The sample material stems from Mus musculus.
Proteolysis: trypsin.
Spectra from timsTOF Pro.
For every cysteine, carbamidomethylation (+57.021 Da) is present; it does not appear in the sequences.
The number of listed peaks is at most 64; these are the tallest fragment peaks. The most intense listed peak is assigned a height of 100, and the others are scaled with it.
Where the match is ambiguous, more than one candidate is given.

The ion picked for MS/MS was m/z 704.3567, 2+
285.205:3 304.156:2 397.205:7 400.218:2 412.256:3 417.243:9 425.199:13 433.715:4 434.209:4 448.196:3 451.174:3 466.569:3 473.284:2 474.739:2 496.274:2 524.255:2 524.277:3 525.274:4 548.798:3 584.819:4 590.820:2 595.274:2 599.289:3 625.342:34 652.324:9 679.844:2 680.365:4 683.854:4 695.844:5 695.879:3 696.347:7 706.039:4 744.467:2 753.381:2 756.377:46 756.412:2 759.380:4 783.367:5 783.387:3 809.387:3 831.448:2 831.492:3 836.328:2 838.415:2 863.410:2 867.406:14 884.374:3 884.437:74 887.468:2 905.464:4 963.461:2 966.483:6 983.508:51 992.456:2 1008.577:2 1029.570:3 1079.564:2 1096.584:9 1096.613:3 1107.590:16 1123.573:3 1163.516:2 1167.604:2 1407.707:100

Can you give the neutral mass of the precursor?
The m/z less the proton mass (1.00728), all multiplied by 2, is 1406.699 Da.

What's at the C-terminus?
Arginine, written R.

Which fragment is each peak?
y2+ +ER	304.156
y3+ +L	417.243
y5+ +AH	625.342
y6+ +M	756.377
y7+ +Q	884.437
y8+ +V	983.508
y9+ +L	1096.584
y9++	548.798
y10+ +A	1167.604
b4+	425.199
b5+ +V	524.277
b6+ +Q	652.324
b7+ +M	783.367
y3-NH3+	400.218
y7-NH3+	867.406
y7-H2O++	433.715
y7-NH3++	434.209
y8-NH3+	966.483
y9-NH3+	1079.564
a4+	397.205
a5+	496.274
precursor-NH3++	695.844
int. ALVQ	412.256
precursor-NH3++ M+1	696.347

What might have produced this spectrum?
(-17.03)-QEALVQMAHLER
P(correct): 99%
Not ruled out: none close

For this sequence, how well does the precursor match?
Calculated m/z: 704.3561; error: +0.9 ppm.

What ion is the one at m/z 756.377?
The ion y6+ accounts for m/z 756.377: the last 6 residues (MAHLER), charge 1+.

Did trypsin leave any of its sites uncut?
Zero missed sites.